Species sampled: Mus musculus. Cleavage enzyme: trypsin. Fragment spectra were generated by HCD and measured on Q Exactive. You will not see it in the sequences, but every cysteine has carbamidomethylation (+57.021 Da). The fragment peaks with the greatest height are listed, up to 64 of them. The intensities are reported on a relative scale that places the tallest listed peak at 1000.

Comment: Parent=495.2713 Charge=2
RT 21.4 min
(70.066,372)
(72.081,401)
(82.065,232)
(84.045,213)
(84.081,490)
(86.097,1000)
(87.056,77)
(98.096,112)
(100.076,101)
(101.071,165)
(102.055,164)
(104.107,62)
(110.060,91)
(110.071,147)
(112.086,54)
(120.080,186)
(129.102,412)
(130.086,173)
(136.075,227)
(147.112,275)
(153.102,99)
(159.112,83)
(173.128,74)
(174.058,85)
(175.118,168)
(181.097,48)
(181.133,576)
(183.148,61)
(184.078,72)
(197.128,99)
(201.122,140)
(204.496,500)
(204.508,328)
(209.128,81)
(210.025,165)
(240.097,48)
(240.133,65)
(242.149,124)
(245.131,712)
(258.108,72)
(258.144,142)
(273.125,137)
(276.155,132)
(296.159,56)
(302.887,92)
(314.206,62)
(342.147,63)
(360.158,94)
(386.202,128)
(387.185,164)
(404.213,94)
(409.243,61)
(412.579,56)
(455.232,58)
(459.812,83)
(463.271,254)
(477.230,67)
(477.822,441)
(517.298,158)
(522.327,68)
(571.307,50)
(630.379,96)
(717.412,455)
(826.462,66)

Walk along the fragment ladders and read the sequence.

Precursor m/z 495.2713 at 2+ works out to 988.528 Da neutral mass.

y-ion series, C-terminus onward, starting at 19.018 (water plus a proton):
y1 147.112: +128.094 = K
y2 276.155: +129.043 = E
y3 404.213: +128.058 = Q
y4 517.298: +113.085 = L/I
y5 630.379: +113.081 = L/I
y6 717.412: +87.033 = S
What remains between the final y ion and the whole peptide (MH+)? 272.12 = a stretch of undetermined residues

b series, N-terminal residue first, counted from a proton (1.007):
b1 174.058: +173.051 = M(+15.99) with the terminal +26.02
b2 273.125: +99.067 = V
b3 360.158: +87.033 = S

This spectrum was matched to [Delta:H(2)C(2)]-M[Oxidation]VSLLQEK, which has a computed mass of 988.526 Da. The ladders do not distinguish L from I.

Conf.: 90%
Matched peaks: {"y1": 147.112, "y2": 276.155, "y3": 404.213, "y4": 517.298, "y5": 630.379, "y6": 717.412, "b1": 174.058, "b2": 273.125, "b3": 360.158, "y1-H2O": 129.102, "y1-NH3": 130.086, "y2-H2O": 258.144, "y3-H2O": 386.202, "y3-NH3": 387.185, "b2-CH4SO": 209.128, "b3-CH4SO": 296.159, "b3-H2O": 342.147, "b4-CH4SO": 409.243, "b4-H2O": 455.232, "b5-CH4SO": 522.327, "a2": 245.131, "prec-CH4SO²⁺": 463.271, "internal SLL": 314.206, "V immonium": 72.081, "E-H2O immonium": 84.045, "K-NH3 immonium": 84.081, "L/I immonium": 86.097, "Q immonium": 101.071, "E immonium": 102.055}